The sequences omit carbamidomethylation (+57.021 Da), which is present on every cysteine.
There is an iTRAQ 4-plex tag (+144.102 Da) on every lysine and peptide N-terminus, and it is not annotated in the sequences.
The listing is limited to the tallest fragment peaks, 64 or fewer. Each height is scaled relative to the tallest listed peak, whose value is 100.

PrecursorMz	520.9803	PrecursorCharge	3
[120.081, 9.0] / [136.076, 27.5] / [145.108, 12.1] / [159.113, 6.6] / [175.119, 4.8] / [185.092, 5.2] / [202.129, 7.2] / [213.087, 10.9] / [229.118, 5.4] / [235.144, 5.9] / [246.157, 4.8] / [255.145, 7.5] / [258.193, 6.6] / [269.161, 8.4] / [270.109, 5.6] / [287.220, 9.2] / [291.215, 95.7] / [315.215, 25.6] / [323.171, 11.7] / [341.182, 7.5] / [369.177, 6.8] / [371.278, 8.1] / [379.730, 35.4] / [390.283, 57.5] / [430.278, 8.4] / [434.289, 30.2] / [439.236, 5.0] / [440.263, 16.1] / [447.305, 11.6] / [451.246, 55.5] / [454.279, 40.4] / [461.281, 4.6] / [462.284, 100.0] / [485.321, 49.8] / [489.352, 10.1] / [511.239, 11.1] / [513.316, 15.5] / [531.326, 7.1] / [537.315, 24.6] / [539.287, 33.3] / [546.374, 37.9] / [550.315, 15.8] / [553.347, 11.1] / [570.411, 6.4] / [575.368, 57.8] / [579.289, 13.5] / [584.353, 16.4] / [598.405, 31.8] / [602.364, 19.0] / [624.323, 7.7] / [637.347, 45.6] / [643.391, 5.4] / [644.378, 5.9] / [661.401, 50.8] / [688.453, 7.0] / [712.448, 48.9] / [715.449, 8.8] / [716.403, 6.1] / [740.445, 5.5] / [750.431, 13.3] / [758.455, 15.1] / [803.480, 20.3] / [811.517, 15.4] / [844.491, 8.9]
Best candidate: LININVLSVCK
Chance of being right: 90%
Other candidates: n/a
Calculated monoisotopic mass: 1559.9313 Da; Explained intensity: 32%; Protein: Very-long-chain 3-oxoacyl-CoA reductase (Hsd17b12, O70503); Measured neutral mass: 1559.919 Da; Order not fixed by the main ion series: none
Interpreted peaks: 145.108 = whole tag; 258.193 = b1; 291.215 = y1; 371.278 = b2; 451.246 = y2; 485.321 = b3; 550.315 = y3; 570.411 = a4; 598.405 = b4; 637.347 = y4; 712.448 = b5; 750.431 = y5; 811.517 = b6

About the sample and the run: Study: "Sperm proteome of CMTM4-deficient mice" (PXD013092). Organism(s): Mus musculus. Sample conditions: material: sperm; itraq mix: Cmtm4 knockout and wild type. Protease: trypsin. Spectrometer: Q Exactive.